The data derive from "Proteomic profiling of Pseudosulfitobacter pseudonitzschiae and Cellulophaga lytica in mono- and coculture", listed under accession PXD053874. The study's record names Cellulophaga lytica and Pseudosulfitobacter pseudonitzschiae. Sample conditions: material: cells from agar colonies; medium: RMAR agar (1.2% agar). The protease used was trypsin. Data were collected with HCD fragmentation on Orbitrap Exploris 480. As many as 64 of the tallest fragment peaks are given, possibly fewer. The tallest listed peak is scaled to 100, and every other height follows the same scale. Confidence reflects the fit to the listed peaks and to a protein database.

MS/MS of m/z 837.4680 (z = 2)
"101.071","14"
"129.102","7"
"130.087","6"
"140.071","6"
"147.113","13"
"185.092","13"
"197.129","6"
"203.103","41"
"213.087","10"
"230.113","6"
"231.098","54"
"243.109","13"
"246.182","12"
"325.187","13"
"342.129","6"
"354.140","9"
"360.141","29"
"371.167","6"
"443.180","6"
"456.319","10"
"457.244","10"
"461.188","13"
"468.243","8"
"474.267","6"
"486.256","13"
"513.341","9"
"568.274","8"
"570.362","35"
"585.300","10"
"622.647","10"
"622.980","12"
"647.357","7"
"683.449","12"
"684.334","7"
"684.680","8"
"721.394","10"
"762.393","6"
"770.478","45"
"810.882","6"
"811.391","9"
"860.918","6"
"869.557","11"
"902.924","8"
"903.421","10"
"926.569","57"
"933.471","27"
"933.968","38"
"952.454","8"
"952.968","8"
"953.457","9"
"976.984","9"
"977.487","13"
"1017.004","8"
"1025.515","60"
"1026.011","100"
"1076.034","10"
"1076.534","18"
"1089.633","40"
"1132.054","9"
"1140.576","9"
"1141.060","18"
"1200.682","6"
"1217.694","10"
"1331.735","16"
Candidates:
1) LTQNQYGVSIGGPIVK, probability 0.99
PTMs: none | Calculated monoisotopic mass: 1672.9148 Da | Share of listed intensity explained: 34% | Cleavages seen: 11 of 15 | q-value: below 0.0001 | Protein: TonB-dependent receptor plug (Celly_0308, F0RHN4) | Taxon: Cellulophaga lytica | Residues whose order the peaks leave open: L1-Q3, G7-V8, P13-I14
Peak annotations: y_10+ at 926.569; y_8+ at 770.478; y_11+ at 1089.633; y_6+ at 570.362; y_13+ at 1331.735; Imm-Q at 101.071; y_1+ at 147.113; b_3-H2O+ at 325.187; y_7+ at 683.449; y_2+ at 246.182; b_5+ at 585.300; b_4+ at 457.244; y_12+ at 1217.694; y_14-H2O++ at 721.394; y_4+ at 456.319; y_5+ at 513.341; b_5-NH3+ at 568.274; y_1-H2O+ at 129.102; b_2-H2O+ at 197.129; y_1-NH3+ at 130.087; internal-QNQ at 371.167